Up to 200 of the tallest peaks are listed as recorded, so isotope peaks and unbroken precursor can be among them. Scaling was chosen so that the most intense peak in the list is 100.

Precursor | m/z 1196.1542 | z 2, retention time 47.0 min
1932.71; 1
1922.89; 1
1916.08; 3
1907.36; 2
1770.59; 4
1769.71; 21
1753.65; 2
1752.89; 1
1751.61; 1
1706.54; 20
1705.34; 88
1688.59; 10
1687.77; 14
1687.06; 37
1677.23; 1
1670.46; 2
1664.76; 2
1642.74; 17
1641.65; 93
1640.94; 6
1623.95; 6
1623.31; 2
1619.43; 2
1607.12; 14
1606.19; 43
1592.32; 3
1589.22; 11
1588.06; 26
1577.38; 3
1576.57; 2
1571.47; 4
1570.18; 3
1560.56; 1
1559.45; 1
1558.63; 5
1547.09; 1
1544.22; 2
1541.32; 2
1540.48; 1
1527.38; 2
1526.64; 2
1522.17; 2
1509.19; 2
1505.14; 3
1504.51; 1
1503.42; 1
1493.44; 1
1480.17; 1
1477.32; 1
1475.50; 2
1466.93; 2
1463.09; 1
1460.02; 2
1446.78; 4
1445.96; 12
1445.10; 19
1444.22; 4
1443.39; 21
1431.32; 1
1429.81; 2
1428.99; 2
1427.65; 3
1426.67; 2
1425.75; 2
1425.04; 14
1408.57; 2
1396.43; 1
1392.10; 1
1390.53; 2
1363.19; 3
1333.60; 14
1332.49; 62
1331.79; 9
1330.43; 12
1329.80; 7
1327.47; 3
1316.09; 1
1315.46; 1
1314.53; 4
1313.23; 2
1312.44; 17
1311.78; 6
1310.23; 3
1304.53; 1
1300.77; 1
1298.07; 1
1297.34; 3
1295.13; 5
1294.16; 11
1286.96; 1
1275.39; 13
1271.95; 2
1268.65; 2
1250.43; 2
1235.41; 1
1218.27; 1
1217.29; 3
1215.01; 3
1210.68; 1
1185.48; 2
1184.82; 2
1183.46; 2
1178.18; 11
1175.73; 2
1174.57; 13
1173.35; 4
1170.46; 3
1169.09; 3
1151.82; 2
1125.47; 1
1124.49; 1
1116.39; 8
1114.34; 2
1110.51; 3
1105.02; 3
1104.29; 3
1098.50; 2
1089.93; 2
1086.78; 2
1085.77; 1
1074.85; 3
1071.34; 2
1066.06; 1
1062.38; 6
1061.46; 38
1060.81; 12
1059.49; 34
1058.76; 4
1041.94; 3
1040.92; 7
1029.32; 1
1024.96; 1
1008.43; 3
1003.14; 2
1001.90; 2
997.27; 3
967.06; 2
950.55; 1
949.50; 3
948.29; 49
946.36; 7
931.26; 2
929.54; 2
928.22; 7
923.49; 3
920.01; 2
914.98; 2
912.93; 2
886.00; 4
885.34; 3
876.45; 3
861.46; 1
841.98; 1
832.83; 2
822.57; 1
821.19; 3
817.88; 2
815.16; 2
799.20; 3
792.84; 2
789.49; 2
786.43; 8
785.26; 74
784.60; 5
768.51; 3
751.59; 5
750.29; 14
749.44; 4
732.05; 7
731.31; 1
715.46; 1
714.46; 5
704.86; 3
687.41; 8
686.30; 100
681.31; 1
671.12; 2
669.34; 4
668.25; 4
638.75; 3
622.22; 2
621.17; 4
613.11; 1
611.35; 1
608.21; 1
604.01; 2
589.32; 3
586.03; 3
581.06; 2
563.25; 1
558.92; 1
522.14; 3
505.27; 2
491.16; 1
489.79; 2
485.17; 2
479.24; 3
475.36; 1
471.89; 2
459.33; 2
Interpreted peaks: y6 589.32, y7 686.30, y8 785.26, y9 948.29, y10 1061.46, y11 1174.57, y12 1275.39, y13 1332.49, y16 1641.65, y17 1769.71, b6 750.29, b8 946.36, b9 1059.49, b10 1116.39, b12 1330.43, b13 1443.39, y7-H2O 668.25, y13-H2O 1314.53, y14-H2O 1427.65, b6-H2O 732.05, b8-H2O 928.22, b12-H2O 1312.44, b13-H2O 1425.75, b15-H2O 1687.77, y7 M+1 687.41, y8 M+1 786.43, y10 M+1 1062.38, y11 M+1 1175.73, y13-H2O M+1 1315.46, y13 M+1 1333.60, b13 M+1 1444.22, y16 M+1 1642.74, b15-H2O M+1 1688.59, y17 M+1 1770.59
Assignment: ELESYQPVIGTILYVPNGGTIK
Conf.: 90%
Lower-ranked matches: -
Modifications: none
Chemical formula: C110H175N25O34
Calculated mass: 2390.2733 Da
Error: +8.6 ppm
Bonds covered: 11 of 21
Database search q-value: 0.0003
Protein: DNA-directed RNA polymerase subunit beta' (rpoC, B2UQY1)
Residues: 994-1015
Protein's organism: Akkermansia muciniphila
Precursor neutral mass: 2390.294 Da
Residues the ladder does not order: E1-Y5, P7-V8, N17-K22

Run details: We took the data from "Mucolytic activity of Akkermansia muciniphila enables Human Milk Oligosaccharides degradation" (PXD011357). The sample was obtained from Akkermansia muciniphila ATCC BAA-835. Conditions of this sample: strain: Muc T (ATCC BAA-835); material: cells; genotype: wild type; medium: basal medium with 0.5% purified mucin; time: 15 h. Digestion was done with trypsin. Instrument used: LTQ Orbitrap. Fragmentation used: CID. The fragment scans are low resolution (about ±0.5 m/z).